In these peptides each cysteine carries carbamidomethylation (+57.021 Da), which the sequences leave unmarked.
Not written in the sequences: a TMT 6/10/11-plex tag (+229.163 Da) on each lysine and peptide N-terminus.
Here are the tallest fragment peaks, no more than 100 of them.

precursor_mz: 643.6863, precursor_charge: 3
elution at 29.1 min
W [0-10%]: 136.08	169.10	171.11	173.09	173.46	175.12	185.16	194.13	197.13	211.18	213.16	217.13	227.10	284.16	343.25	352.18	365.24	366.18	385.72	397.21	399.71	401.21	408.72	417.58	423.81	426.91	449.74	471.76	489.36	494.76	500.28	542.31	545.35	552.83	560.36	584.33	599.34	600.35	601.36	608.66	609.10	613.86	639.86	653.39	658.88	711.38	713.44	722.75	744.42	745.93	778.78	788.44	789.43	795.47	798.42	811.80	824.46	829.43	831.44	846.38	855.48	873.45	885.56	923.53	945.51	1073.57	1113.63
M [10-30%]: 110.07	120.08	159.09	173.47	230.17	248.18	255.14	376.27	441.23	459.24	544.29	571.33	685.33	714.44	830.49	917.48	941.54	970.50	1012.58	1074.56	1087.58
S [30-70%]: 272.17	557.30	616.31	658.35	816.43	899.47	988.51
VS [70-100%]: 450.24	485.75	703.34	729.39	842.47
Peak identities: 175.12 -> y(1) +R, 272.17 -> y(2) +P, 401.21 -> y(3) +E, 500.28 -> y(4) +V, 557.30 -> y(5) +G, 658.35 -> y(6) +T, 729.39 -> y(7) +A, 842.47 -> y(8) +L, 941.54 -> y(9) +V, 1012.58 -> y(10) +A, 1113.63 -> y(11) +T, 613.86 -> y(12)++ +L, 616.31 -> b(4), 703.34 -> b(5) +S, 816.43 -> b(6) +L, 917.48 -> b(7) +T, 988.51 -> b(8) +A, 1087.58 -> b(9) +V, 255.14 -> y(2)-NH3, 711.38 -> y(7)-H2O, 824.46 -> y(8)-H2O, 923.53 -> y(9)-H2O, 685.33 -> b(5)-H2O, 798.42 -> b(6)-H2O, 899.47 -> b(7)-H2O, 970.50 -> b(8)-H2O, 788.44 -> a(6), 171.11 -> internal AV, 173.09 -> internal TA, 185.16 -> internal VL-CO, 213.16 -> internal VL, 227.10 -> internal EP, 230.17 -> intact tag
Top hit: AEADSLTAVLATGVEPR
Assignment confidence: 0.99
Other possibilities: -
Mods: only the fixed ones
Formula: C80[13C]4H142N21[15N]O29
Calculated mass: 1928.0418 Da
Backbone bonds with an ion: 13 of 16
Source protein: J domain-containing protein (CTHT_0060520, G0SF21)
Taxon: Chaetomium thermophilum
Order not shown by the fragments: A1-D4

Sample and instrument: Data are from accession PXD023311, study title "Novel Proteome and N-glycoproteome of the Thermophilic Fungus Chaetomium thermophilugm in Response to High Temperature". The sample derives from Thermochaetoides thermophila. The sample: strain: CGMCC 3.17990; material: mycelium; medium: CCM medium; time: 3 days growth; temperature: 30, 50 and 55 °C mixed in one TMT set; fraction: 14. The digesting enzyme was trypsin. Run on Q Exactive Plus, fragmented with HCD.